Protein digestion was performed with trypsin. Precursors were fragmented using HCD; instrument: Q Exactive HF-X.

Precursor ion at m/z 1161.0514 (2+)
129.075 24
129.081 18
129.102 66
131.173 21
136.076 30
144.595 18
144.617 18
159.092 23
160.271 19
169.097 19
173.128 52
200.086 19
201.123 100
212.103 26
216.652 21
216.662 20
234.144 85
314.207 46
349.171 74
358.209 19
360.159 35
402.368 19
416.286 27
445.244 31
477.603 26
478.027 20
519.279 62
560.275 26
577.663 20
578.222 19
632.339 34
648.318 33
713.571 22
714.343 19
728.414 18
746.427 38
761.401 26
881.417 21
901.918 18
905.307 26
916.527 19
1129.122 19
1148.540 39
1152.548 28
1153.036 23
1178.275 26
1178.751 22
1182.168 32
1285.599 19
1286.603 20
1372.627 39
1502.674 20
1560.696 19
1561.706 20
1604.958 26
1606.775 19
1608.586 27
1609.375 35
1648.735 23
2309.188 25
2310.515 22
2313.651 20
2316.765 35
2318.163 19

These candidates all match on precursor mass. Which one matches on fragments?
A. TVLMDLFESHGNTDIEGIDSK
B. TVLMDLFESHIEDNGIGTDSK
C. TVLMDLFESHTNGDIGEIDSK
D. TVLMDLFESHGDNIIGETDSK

The answer is A. The b and y ion matches total 16 for A, 11 for B, 14 for C and 11 for D.

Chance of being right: 0.99
Peak identities: 201.123 = b2 | 234.144 = y2 | 349.171 = y3 | 129.102 = y1-H2O | 519.279 = y5 | 173.128 = a2 | 314.207 = b3 | 1148.540 = y11 | 1372.627 = y13 | 360.159 = LMD internal | 648.318 = y6 | 445.244 = b4 | 761.401 = y7 | 560.275 = b5 | 1648.735 = y15 | 881.417 = y16++ | 1561.706 = b14 13C | 1286.603 = y12 13C | 1560.696 = b14 | 1285.599 = y12 | 901.918 = b16++